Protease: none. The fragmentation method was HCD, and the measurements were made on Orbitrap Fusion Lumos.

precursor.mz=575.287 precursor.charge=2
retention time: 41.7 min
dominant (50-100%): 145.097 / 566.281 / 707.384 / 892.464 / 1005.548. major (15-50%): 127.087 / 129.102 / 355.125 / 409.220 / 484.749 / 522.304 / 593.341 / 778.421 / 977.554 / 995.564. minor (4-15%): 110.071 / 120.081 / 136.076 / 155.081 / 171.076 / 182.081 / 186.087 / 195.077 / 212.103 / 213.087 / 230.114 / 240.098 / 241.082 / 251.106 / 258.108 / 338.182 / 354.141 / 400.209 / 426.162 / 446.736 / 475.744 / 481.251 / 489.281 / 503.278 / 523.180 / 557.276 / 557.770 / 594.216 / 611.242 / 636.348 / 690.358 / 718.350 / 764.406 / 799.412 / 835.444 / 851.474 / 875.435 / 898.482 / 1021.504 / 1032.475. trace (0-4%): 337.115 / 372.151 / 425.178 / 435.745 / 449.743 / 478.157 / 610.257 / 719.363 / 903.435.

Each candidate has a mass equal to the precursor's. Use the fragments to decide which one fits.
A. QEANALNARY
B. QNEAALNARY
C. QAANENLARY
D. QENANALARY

Answer: D, QENANALARY. Compare the matched b and y ions: 10 for A, 9 for B, 8 for C and 13 for D.

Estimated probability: 99%
Identified fragments: 136.076: immonium Y, 182.081: y1, 186.087: internal NA, 230.114: a2, 240.098: b2-18, 241.082: b2-17, 258.108: b2, 338.182: y2, 354.141: b3-18, 355.125: b3-17, 372.151: b3, 409.220: y3, 425.178: b4-18, 426.162: b4-17, 446.736: y8(2+), 475.744: b9-18(2+), 484.749: b9(2+), 522.304: y4, 566.281: prec-18(2+), 593.341: y5, 610.257: b6-18, 611.242: b6-17, 690.358: y6-17, 707.384: y6, 778.421: y7, 875.435: y8-17, 892.464: y8, 1021.504: y9